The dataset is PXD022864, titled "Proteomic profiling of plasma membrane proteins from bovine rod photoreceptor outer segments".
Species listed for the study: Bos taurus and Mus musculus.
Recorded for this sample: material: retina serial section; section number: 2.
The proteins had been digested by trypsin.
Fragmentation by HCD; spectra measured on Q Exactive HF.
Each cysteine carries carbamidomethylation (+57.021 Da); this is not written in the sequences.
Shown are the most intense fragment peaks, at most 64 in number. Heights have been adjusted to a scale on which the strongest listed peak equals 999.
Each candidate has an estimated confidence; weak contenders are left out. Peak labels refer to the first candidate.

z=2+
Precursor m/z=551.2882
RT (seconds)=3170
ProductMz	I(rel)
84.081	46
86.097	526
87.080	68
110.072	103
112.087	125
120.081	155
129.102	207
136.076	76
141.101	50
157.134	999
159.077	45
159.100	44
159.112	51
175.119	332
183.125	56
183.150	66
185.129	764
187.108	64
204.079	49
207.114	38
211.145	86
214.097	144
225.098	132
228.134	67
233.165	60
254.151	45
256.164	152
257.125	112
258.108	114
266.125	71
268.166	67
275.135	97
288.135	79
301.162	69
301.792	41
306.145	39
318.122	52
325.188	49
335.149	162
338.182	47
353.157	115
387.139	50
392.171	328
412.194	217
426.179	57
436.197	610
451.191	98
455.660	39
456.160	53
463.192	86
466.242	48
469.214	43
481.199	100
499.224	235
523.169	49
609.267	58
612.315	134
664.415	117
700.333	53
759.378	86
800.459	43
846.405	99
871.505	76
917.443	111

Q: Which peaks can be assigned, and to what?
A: y2 +QQ 275.14, y3 +H 412.19, y4 +S 499.22, y5 +I 612.32, y6 +F 759.38, y7 +S 846.41, y8 +A 917.44, b2 +AL 185.13, b3 +A 256.16, y2-H2O 257.13, y2-NH3 258.11, b4-H2O 325.19, a2 157.13, int. AS 159.08, int. SH 225.10, int. HQ 266.13, int. ASF-H2O 288.14, int. ASF 306.15, int. SHQ-H2O 335.15, int. ISH 338.18, int. SHQ 353.16, int. ISHQ 466.24, L/I immonium 86.10, H immonium 110.07, F immonium 120.08

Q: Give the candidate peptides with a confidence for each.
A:
#1 ALASFISHQQ, confident, 99%

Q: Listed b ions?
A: b2 and b3.

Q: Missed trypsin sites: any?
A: None present.

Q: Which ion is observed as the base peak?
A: The peak at m/z 157.134 comes from a2, that is, the first 2 residues (AL), charge 1+, minus CO.